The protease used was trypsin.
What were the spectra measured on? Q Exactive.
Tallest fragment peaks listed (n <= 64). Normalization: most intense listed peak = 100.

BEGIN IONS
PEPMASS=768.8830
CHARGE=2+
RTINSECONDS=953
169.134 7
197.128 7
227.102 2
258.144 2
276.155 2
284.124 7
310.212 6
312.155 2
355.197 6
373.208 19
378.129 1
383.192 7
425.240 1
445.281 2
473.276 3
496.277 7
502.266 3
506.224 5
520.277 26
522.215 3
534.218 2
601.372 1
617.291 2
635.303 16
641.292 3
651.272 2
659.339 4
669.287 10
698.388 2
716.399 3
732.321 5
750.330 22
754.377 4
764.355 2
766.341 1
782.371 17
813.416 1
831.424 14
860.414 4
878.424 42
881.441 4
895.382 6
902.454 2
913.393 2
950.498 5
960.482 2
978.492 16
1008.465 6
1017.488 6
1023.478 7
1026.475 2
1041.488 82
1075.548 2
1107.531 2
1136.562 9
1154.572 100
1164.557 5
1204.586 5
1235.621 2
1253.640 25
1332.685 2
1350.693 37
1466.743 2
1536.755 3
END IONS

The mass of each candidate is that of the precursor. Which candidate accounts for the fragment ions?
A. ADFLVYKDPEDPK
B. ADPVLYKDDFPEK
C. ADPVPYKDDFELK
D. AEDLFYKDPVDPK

Choice B, ADPVLYKDDFPEK. b and y ions matched to peaks: 1 for A, 17 for B, 5 for C and 0 for D.

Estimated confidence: confident
Matched peaks:
y2 276.155
y3 373.208
y4 520.277
y5 635.303
y6 750.330
y7 878.424
y8 1041.488
y9 1154.572
y10 1253.640
y11 1350.693
b3 284.124
b4 383.192
b5 496.277
b6 659.339
b8 902.454
b9 1017.488
b10 1164.557
y2-H2O 258.144
y3-H2O 355.197
y4-H2O 502.266
y5-H2O 617.291
y6-H2O 732.321
y7-H2O 860.414
y8-H2O 1023.478
y9-H2O 1136.562
y10-H2O 1235.621
y11-H2O 1332.685
precursor 1536.755
internal-PV-CO 169.134
internal-PV 197.128
internal-PE 227.102
internal-PVL 310.212
internal-DPV 312.155
internal-DDF 378.129
internal-DPVL 425.240
internal-PVLY 473.276
internal-KDDF 506.224
internal-PVLYK 601.372
internal-PVLYKD 716.399